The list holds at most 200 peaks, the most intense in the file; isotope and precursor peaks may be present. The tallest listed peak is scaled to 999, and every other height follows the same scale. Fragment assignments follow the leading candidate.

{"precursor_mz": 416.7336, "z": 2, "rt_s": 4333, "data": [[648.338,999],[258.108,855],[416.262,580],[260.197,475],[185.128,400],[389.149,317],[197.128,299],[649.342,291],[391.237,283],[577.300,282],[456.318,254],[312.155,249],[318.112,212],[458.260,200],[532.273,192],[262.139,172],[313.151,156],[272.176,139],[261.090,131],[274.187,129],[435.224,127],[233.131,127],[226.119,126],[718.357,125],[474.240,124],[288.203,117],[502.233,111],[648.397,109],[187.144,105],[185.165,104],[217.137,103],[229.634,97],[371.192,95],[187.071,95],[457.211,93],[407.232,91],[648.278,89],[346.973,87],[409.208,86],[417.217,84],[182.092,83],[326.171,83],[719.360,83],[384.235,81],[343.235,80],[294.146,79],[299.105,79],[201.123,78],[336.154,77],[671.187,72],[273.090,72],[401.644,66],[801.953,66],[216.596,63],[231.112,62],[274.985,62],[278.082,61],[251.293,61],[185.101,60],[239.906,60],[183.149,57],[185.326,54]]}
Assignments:
* 260.197 = y2
* 391.237 = y3
* 577.300 = y5
* 648.338 = y6
* 185.128 = b2
* 258.108 = internal AGE
* 318.112 = internal GEM
* 371.192 = internal IAGE
* 389.149 = internal AGEM
* 649.342 = y6 iso1
Proposed peptides:
1. AIAGEMLK, highly likely
Mods: none
Error: +0.3 ppm
Protein match: DNA gyrase subunit A (gyrA, Q8KG27)
Position in protein: 127-134
Observed mass: 831.453 Da
Residues the ladder does not order: A1-I2, G4-E5, L7-K8

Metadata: Organism: Chlorobaculum tepidum TLS. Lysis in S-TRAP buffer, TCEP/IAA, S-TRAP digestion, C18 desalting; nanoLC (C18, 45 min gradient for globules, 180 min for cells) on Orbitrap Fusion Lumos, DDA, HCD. The sample: material: whole cell lysate; time: 40 hours post incubation. Digestion: trypsin. MS/MS fragmentation: HCD.